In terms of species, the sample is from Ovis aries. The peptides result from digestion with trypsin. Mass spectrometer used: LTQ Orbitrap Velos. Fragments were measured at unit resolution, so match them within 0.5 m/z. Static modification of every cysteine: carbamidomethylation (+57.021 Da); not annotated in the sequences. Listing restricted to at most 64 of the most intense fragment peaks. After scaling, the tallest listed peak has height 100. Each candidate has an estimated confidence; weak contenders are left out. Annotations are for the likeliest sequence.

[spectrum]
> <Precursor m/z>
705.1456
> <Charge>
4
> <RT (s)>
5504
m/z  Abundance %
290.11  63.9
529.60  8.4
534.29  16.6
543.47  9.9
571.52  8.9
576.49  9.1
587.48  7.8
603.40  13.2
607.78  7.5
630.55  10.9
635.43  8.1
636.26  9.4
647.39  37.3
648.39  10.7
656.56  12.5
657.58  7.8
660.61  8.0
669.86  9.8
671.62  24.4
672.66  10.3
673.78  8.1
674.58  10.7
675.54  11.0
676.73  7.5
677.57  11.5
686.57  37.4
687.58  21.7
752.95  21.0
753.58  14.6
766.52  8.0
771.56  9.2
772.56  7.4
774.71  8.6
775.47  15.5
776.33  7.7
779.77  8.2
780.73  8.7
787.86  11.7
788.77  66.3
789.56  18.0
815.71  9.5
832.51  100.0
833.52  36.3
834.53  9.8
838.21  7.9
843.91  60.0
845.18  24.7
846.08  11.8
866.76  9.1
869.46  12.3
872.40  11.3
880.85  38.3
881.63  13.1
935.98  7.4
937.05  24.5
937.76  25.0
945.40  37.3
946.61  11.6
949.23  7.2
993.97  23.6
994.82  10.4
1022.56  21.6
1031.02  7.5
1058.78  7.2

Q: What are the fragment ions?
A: y(2) (290.11); y(4) (534.29); b(16)^3+ (587.48); b(5)-17 (635.43); y(5) (647.39); y(5) iso1 (648.39); b(12)^2+ (671.62); b(13)^2+ (752.95); y(14)^2+ (774.71); y(6) (775.47); y(6) iso1 (776.33); b(14)^2+ (788.77); y(7) (832.51); y(7) iso1 (833.52); b(23)^3+ (843.91); b(15)^2+ (845.18); y(16)^2+ (866.76); b(16)^2+ (880.85); b(17)^2+ (937.05); y(8) (945.40); y(9) (1058.78)

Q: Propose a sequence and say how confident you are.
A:
1. ELRRPYTVAIAAYALALLGKLEDDR: confident

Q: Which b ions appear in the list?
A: b12, b13, b14, b15, b16, b17 and b23.

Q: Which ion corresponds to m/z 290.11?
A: m/z 290.11 is identified as y(2), representing the last 2 residues (DR), charge 1+.

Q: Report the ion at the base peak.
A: That peak, m/z 832.51, is y(7): the last 7 residues (GKLEDDR), charge 1+.

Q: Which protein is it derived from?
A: Complement C3 (JEQ12_016412, A0A836AC75), residues 1156 to 1180; number of other genes with the same peptide: 3.